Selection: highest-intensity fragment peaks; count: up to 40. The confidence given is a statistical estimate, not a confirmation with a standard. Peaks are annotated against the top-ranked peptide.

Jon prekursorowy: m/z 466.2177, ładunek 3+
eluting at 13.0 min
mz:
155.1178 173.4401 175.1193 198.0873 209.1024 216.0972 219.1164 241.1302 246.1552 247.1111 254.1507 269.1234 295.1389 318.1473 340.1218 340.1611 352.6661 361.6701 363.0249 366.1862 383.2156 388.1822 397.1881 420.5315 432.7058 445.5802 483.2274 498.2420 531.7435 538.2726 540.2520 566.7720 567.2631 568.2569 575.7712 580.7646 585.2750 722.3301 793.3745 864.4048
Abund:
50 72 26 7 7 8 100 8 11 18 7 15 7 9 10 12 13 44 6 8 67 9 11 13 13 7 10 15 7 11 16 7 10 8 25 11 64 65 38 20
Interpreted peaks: 175.1193 = y1 +R, 246.1552 = y2 +A, 383.2156 = y3 +H, 498.2420 = y4 +D, 585.2750 = y5 +S, 722.3301 = y6 +H, 361.6701 = y6^2, 793.3745 = y7 +A, 397.1881 = y7^2, 864.4048 = y8 +A, 432.7058 = y8^2, 483.2274 = y9^2 +T, 540.2520 = y11^2 +GG, 575.7712 = y12^2 +A, 247.1111 = b2 +M(ox)V, 318.1473 = b3 +A, 366.1862 = y3-NH3, 567.2631 = y5-H2O, 352.6661 = y6-H2O^2, 388.1822 = y7-H2O^2, 531.7435 = y11-NH3^2, 566.7720 = y12-H2O^2, 254.1507 = b3-CH4SO, 219.1164 = a2, 198.0873 = GGT-H2O internal, 209.1024 = AH internal, 216.0972 = GGT internal
Sequence: M(ox)VAGGTAAHSDHAR (prob. 99%)
Modified residues: oxidation on M1
Elemental formula: C55H89N21O20S
Protein match: Carbon monoxide dehydrogenase (cooS1, Q189R4)
Position in protein: 81-94
Organism: Clostridioides difficile
Neutral mass: 1395.631 Da
Residues the ladder does not order: M1-V2

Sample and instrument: The biological material was derived from Clostridioides difficile 630. Sample conditions: strain: 630; material: cell lysate; extract: RNA-bait pull-down eluate (streptavidin beads). Proteolytic enzyme: trypsin. These are HCD spectra acquired on Orbitrap Fusion.